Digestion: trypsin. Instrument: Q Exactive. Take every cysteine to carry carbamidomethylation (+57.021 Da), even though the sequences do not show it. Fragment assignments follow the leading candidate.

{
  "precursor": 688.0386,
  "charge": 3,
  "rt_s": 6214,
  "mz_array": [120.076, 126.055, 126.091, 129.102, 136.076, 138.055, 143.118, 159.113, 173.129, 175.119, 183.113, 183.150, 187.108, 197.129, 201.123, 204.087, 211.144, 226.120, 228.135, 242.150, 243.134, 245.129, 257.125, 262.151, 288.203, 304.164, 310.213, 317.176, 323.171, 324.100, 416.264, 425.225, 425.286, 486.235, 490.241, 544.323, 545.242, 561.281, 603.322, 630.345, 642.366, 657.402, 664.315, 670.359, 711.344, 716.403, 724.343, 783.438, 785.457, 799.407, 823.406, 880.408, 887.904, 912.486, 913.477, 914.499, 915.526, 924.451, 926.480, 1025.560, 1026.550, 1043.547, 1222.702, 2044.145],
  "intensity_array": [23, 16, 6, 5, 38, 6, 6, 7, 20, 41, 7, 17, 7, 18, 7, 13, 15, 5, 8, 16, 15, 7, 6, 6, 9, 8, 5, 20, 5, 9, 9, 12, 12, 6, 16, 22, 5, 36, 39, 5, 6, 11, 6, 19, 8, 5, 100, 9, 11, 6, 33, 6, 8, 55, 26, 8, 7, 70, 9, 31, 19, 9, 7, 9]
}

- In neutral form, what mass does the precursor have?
  2061.094 Da, calculated as (m/z − 1.00728) × 3.

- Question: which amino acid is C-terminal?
  Arginine, symbol R.

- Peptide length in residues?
  17 amino acid residues.

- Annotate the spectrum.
  175.119 [y1 +R] | 304.164 [y2 +E] | 490.241 [y3 +W] | 561.281 [y4 +A] | 724.343 [y5 +Y] | 823.406 [y6 +V] | 924.451 [y7 +T] | 926.480 [y15^2] | 211.144 [b2 +LP] | 670.359 [b6] | 783.438 [b7 +L] | 912.486 [b8 +E] | 1025.560 [b9 +L] | 183.150 [a2] | 642.366 [a6] | 173.129 [internal TV-CO] | 183.113 [internal TV-H2O] | 201.123 [internal TV] | 226.120 [internal PQ] | 243.134 [internal LE] | 323.171 [internal PPQ] | 486.235 [internal PPQY] | 136.076 [imm Y]

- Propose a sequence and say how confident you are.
  LPPQYALELLTVYAWER
Probability: 0.99

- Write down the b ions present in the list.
  b2, b6, b7, b8 and b9.

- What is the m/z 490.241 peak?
  m/z: 490.241 | Ion: y3 | Description: the last 3 residues (WER), charge 1+